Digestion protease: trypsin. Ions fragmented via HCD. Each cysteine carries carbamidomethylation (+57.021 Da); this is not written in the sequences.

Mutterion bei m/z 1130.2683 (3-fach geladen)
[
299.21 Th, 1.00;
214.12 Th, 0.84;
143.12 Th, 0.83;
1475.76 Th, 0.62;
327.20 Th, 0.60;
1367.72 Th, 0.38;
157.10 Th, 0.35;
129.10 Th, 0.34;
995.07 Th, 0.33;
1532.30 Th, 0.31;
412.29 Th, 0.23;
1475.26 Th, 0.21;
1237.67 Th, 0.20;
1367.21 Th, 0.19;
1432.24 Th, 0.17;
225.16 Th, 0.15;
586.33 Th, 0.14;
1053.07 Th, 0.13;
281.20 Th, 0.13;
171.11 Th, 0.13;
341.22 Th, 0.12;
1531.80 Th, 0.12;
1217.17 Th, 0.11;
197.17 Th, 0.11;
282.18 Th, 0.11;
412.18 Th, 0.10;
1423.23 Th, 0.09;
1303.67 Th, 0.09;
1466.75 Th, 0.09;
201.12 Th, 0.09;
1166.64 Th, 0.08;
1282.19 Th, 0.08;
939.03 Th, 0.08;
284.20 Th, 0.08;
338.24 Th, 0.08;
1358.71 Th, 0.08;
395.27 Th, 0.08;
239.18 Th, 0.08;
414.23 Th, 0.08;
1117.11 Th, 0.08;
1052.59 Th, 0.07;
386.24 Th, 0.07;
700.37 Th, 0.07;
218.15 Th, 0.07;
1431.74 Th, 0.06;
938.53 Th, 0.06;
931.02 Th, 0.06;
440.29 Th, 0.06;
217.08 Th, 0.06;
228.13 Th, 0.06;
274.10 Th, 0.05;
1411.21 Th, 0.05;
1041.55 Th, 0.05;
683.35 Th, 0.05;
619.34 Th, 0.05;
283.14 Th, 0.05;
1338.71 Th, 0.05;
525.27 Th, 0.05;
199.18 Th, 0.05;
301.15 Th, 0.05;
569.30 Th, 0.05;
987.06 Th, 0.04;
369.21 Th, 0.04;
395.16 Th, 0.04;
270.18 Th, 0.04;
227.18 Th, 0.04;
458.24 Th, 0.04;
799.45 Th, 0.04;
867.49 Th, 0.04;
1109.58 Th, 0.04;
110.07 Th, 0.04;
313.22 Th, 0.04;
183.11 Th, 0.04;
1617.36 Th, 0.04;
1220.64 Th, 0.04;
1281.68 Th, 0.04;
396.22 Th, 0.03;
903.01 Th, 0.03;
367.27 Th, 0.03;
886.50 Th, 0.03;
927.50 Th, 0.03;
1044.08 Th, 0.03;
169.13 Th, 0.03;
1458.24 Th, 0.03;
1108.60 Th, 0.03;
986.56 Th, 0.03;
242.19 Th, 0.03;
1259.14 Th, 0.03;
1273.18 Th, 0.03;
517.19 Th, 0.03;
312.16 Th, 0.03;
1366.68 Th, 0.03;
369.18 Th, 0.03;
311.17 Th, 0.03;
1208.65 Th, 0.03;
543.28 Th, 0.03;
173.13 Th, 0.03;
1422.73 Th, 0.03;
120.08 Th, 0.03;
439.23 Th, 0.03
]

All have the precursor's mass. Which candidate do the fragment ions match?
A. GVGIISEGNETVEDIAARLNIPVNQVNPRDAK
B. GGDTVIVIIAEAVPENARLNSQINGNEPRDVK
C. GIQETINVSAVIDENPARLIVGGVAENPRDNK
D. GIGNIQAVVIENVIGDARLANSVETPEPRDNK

Which one? A, GVGIISEGNETVEDIAARLNIPVNQVNPRDAK. Matches among the b and y ions: 26 for A, 1 for B, 2 for C and 5 for D.

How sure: 99%
Ions assigned: {"218.15": "y2", "586.33": "y5", "700.37": "y6", "799.45": "y7", "927.50": "y8", "1041.55": "y9", "1237.67": "y11", "619.34": "y11++", "867.49": "y15++", "903.01": "y16++", "938.53": "y17++", "995.07": "y18++", "1052.59": "y19++", "1117.11": "y20++", "1166.64": "y21++", "1217.17": "y22++", "1281.68": "y23++", "1338.71": "y24++", "1367.21": "y25++", "1431.74": "y26++", "1475.26": "y27++", "1531.80": "y28++", "157.10": "b2", "214.12": "b3", "327.20": "b4", "440.29": "b5", "201.12": "y2-NH3", "569.30": "y5-NH3", "683.35": "y6-NH3", "1220.64": "y11-NH3", "986.56": "y18-NH3++", "1044.08": "y19-NH3++", "1108.60": "y20-NH3++", "1208.65": "y22-NH3++", "1273.18": "y23-NH3++", "1358.71": "y25-NH3++", "1422.73": "y26-H2O++", "1423.23": "y26-NH3++", "1466.75": "y27-NH3++", "129.10": "a2", "299.21": "a4", "412.29": "a5", "143.12": "GI-CO internal", "171.11": "GI internal", "199.18": "II-CO internal", "217.08": "SE internal", "227.18": "II internal", "228.13": "LN internal", "270.18": "VGI internal", "274.10": "SEG internal", "284.20": "GII internal", "311.17": "PVN internal", "341.22": "LNI internal", "439.23": "PVNQ internal", "939.03": "y17++ M+1", "987.06": "y18-NH3++ M+1", "1282.19": "y23++ M+1", "1367.72": "y25++ M+1", "1432.24": "y26++ M+1", "1475.76": "y27++ M+1", "1532.30": "y28++ M+1"}